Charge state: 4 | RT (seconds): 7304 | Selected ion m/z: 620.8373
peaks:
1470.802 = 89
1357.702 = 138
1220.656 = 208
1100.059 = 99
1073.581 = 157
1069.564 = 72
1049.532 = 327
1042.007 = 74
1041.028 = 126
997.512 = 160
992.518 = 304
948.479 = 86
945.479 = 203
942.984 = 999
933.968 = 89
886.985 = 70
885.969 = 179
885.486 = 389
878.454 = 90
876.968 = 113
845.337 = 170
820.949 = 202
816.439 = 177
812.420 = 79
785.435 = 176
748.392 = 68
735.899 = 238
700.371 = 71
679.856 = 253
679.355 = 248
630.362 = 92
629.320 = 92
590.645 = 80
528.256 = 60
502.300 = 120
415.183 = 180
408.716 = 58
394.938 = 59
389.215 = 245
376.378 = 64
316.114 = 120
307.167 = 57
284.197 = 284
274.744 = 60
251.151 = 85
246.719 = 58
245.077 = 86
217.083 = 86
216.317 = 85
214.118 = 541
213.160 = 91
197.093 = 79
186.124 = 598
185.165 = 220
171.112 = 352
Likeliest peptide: LGIVNVDEAVLHFKEWQLNQK (prob. 0.99)
Calculated mass: 2479.3223 Da; Explained intensity: 81%; Protein: Phosphoinositide 3-kinase adapter protein 1 (Pik3ap1, Q9EQ32); Protein positions: 617-637; Measured neutral mass: 2479.320 Da; Order taken from the database: L1-G2, N19-K21
Fragment annotation: y3 (389.22); y4 (502.30); y5 (630.36); y6 (816.44); y6++ (408.72); y7 (945.48); y8 (1073.58); y9 (1220.66); y10 (1357.70); y10++ (679.36); y11 (1470.80); y11++ (735.90); y12++ (785.44); y13++ (820.95); y14++ (885.49); y14+++ (590.65); y15++ (942.98); y16++ (992.52); y17++ (1049.53); b2 (171.11); b3 (284.20); y5-NH3++ (307.17); y14-NH3++ (876.97); y15-H2O++ (933.97); y17-NH3++ (1041.03); internal-IV-CO (185.17); internal-VN-CO (186.12); internal-IV (213.16); internal-VN (214.12); internal-DE-CO (217.08); internal-DE (245.08); internal-LH (251.15); internal-DEA (316.11); internal-VDEA (415.18); y10++ isotope (679.86)

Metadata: The sample was prepared from Mus musculus. Digestion of the proteins employed trypsin. Fragmentation was carried out by HCD, with Orbitrap Exploris 480 as the instrument.